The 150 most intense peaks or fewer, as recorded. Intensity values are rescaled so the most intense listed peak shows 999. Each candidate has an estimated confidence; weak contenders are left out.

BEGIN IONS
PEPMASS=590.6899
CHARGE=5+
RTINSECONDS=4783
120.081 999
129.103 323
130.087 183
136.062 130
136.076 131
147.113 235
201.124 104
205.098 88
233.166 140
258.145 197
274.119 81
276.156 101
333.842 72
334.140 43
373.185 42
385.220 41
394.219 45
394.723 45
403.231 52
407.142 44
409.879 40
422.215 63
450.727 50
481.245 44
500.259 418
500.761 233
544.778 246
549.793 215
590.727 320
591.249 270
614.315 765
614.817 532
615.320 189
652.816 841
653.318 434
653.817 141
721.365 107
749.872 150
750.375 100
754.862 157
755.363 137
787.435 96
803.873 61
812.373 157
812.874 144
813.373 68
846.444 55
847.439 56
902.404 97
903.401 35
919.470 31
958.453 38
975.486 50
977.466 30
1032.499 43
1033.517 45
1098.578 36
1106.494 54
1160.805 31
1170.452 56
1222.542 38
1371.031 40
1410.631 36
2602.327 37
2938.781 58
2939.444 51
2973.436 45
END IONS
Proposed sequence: VGHSIRHPDVEVDGFSELRWDDQQK, probability 90%
Elemental formula: C128H193N39O42
Intensity explained: 76%
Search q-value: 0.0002
Species: Homo sapiens
Measured neutral mass: 2948.413 Da
Order taken from the database: V1-H7, P8-D9, S16-E17, L18-D22
Peaks accounted for: 120.08 immonium F; 129.10 a2; 130.09 y1-NH3; 147.11 y1; 201.12 internal SI; 205.10 internal GF; 258.15 y2-NH3; 333.84 b9(3+); 385.22 y3-H2O; 394.22 b7(2+); 394.72 b7(2+) 13C; 403.23 y3; 409.88 b11(3+); 481.25 b13(3+); 500.26 b9(2+); 500.76 b9(2+) 13C; 544.78 y8(2+); 549.79 b10(2+); 614.32 b11(2+); 614.82 b11(2+) 13C; 615.32 b11(2+) 13C2; 652.82 y10(2+); 653.32 y10(2+) 13C; 653.82 y10(2+) 13C2; 721.37 b13(2+); 749.87 b14(2+); 750.38 b14(2+) 13C; 754.86 y12(2+); 755.36 y12(2+) 13C; 787.44 b7; 812.37 y13(2+); 812.87 y13(2+) 13C; 813.37 y13(2+) 13C2; 1098.58 b10

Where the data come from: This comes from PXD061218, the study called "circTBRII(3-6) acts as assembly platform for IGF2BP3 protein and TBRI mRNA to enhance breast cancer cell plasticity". The analysed material came from Homo sapiens. Recorded for this sample: strain: MDA-MB-231; material: cell lysate; extract: RNA pull-down with biotinylated antisense probe, on-bead tryptic digest. The protease used was trypsin. The fragmentation method was HCD, and the measurements were made on Orbitrap Exploris 480.